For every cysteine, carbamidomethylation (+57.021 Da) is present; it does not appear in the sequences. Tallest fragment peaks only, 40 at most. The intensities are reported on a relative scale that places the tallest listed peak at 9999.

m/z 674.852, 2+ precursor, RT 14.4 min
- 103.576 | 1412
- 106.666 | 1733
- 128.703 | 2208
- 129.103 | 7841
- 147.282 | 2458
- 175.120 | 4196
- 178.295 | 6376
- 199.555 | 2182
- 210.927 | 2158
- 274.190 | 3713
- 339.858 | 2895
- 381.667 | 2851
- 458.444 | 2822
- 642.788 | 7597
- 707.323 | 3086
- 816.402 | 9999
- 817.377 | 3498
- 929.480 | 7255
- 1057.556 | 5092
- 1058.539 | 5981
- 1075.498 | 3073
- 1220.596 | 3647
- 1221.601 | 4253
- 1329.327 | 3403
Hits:
- KYQINQNGEVR, probability 99%
Elemental formula: C57H93N19O19
Theoretical neutral mass: 1347.6895 Da
Source protein: 5'-3' exoribonuclease 1 (XRN1, Q8IZH2)
Protein's organism: Homo sapiens
Neutral mass: 1347.689 Da
Residues whose order the peaks leave open: N5-E9
Fragment annotation:
* 175.120 = y1
* 274.190 = y2
* 816.402 = y7
* 929.480 = y8
* 1057.556 = y9
* 1075.498 = b9
* 1220.596 = y10
* 1221.601 = y10 iso1

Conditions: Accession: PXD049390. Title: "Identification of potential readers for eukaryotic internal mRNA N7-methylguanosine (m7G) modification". Sample origin: Homo sapiens. Recorded for this sample: strain: HepG2; material: cell lysate; extract: biotinylated RNA probe streptavidin pull-down; fraction: gel band 02. Protein cleavage by trypsin. The peptides were measured on Orbitrap Fusion Lumos.